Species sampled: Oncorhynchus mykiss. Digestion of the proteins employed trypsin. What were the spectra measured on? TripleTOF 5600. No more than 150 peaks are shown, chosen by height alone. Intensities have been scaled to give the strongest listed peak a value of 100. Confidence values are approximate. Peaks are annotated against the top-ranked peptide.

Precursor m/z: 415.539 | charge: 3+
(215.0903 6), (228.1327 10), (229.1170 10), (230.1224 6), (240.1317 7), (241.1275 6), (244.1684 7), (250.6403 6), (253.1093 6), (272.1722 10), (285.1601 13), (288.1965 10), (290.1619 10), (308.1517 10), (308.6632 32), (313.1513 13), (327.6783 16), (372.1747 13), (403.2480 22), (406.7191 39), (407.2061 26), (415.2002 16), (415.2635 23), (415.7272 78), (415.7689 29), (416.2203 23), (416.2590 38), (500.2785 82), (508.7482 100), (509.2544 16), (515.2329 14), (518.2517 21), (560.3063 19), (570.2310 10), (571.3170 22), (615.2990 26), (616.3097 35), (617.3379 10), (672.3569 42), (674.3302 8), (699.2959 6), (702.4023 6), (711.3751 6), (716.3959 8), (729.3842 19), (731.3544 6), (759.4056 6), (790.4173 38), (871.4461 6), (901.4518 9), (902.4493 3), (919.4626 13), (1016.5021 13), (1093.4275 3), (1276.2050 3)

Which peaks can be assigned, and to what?
560.3063,y4
790.4173,y6
919.4626,y7
1016.5021,y8
508.7482,y8^2
229.1170,b2
407.2061,b7^2
901.4518,y7-H2O
509.2544,y8^2 M+1
902.4493,y7-H2O M+1

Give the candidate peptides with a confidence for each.
1. DLPETEKQER: fairly confident, 90%

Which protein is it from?
26S proteasome non-ATPase regulatory subunit 13 (A0A8C7SIS0), residues 189 to 198 (shared; other genes: 3).